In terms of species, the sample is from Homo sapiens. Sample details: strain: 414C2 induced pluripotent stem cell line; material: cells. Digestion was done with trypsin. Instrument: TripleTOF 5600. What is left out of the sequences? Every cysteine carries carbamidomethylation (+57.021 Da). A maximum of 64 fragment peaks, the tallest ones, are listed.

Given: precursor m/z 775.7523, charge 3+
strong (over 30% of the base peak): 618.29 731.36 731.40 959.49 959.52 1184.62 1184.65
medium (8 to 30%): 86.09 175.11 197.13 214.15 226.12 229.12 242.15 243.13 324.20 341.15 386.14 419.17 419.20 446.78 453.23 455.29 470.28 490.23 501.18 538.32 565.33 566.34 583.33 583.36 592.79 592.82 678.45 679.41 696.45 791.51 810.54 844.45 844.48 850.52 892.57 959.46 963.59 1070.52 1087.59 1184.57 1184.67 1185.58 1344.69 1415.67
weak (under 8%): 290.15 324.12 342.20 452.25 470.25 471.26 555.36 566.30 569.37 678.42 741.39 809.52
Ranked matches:
- QLVEIILTACPQDLIQAEDR, 0.99
Modifications: only the fixed ones | Chemical formula: C100H169N27O34S | Calculated monoisotopic mass: 2324.2046 Da | Intensity explained: 34% | Cleavages seen: 10 of 19 | From protein: Nuclear pore complex protein Nup205 (NUP205, Q92621) | Observed mass: 2324.235 Da | Residues the ladder does not order: Q1-L2, V3-L7, A9-C10, P11-Q12, A17-E18, D19-R20
What each peak is: 618.29 y5, 959.49 y8, 731.36 y6, 490.23 y4, 679.41 b6-NH3, 1070.52 y9-NH3, 791.51 b7-H2O, 963.59 b9-H2O, 453.23 b4-NH3, 844.45 y7, 324.20 b3-NH3, 1415.67 y12, 242.15 b2, 501.18 CPQD internal, 565.33 b5-H2O, 455.29 LVEI internal, 592.79 y10 2+, 342.20 LVE internal, 452.25 b4-H2O, 809.52 b7, 290.15 y2, 678.42 b6-H2O